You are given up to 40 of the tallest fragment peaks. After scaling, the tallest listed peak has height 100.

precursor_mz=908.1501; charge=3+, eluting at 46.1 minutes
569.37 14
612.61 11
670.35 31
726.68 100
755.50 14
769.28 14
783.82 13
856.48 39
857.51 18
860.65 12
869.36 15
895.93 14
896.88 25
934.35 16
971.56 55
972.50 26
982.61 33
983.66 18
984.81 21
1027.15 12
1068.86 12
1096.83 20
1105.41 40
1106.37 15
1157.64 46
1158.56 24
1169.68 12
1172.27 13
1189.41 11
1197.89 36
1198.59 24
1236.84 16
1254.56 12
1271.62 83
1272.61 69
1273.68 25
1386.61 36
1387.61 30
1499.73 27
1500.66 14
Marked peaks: 569.37 [y5], 670.35 [y6 +T], 856.48 [y8 +SV], 971.56 [y9 +D], 1157.64 [y10 +W], 1271.62 [y11 +N], 1386.61 [y12 +D], 1499.73 [y13 +L], 984.81 [y17^2], 1105.41 [y19^2 +QL], 1197.89 [y21^2 +GK], 755.50 [b8], 982.61 [b10 +NL], 612.61 [b12^2 +KL], 726.68 [b14^2 +LD], 783.82 [b15^2 +N], 934.35 [b17^2 +WD], 1027.15 [b19^2 +SV], 1254.56 [y11-17 or y22^2], 857.51 [y8 isotope], 972.50 [y9 isotope], 983.66 [b10 isotope], 1158.56 [y10 isotope], 1272.61 [y11 isotope], 1387.61 [y12 isotope], 1500.66 [y13 isotope]
Proposed sequence: GSALGKQLNLKLLDNWDSVTSTFSK (0.99)
Theoretical neutral mass: 2721.4337 Da; Protein match: Apolipoprotein A-I (APOA1, P02647); Protein's organism: Homo sapiens; Neutral mass: 2721.428 Da; Order taken from the database: G1-L4, G5-K6, Q7-L8, N9-L10, K11-L12, S18-V19, S21-K25

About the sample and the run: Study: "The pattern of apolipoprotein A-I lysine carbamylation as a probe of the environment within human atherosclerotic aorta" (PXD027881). The sample was taken from Homo sapiens. Proteins were subjected to digestion with Glu-C. How were the spectra acquired? On Orbitrap Fusion Lumos, using CID. Low-resolution MS/MS; allow 0.5 m/z on fragment masses.